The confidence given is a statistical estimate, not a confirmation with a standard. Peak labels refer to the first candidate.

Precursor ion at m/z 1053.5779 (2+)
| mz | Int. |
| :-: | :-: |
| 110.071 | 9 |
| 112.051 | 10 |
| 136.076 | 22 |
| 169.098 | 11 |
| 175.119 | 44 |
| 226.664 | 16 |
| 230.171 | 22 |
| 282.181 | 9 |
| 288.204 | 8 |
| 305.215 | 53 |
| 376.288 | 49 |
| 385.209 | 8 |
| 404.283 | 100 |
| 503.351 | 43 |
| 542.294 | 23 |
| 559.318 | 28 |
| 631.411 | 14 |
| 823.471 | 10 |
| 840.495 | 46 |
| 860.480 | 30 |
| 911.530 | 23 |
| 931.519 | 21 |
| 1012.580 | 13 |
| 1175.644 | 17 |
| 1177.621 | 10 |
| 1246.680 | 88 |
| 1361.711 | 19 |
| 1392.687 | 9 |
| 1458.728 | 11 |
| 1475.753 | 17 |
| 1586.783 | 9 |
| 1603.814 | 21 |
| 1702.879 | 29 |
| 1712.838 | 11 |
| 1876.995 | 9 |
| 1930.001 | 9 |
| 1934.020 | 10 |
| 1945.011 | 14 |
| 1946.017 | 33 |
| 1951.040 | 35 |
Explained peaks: 136.076 Imm-Y, 169.098 internal AP, 175.119 y1, 282.181 internal PAL, 288.204 y2, 305.215 whole tag, 376.288 a1, 385.209 internal LPSS, 404.283 b1, 503.351 b2, 542.294 y5-NH3, 559.318 y5, 631.411 b3, 823.471 y8-NH3, 840.495 y8, 860.480 b5, 911.530 y9, 931.519 b6, 1012.580 y10, 1175.644 y11, 1177.621 b8-H2O, 1246.680 y12, 1361.711 y13, 1458.728 y14-NH3, 1475.753 y14, 1586.783 y15-NH3, 1603.814 y15, 1702.879 y16
Call: (tmtpro)-VVQNDAYTAPALPSSIR 0.99
Elemental formula: C87[13C]7H153N23[15N]2O29
Precursor mass error: -1.4 ppm
Backbone bonds with an ion: 12 of 16
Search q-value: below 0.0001
Species: Homo sapiens
Measured neutral mass: 2105.141 Da

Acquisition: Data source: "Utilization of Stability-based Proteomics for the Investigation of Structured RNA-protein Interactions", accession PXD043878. Sampled organism(s): Homo sapiens. Recorded for this sample: strain: LNCaP; material: nuclear lysate. The peptides come from proteins digested with trypsin. The mass spectrometer used was Orbitrap Exploris 480, with HCD as the fragmentation method.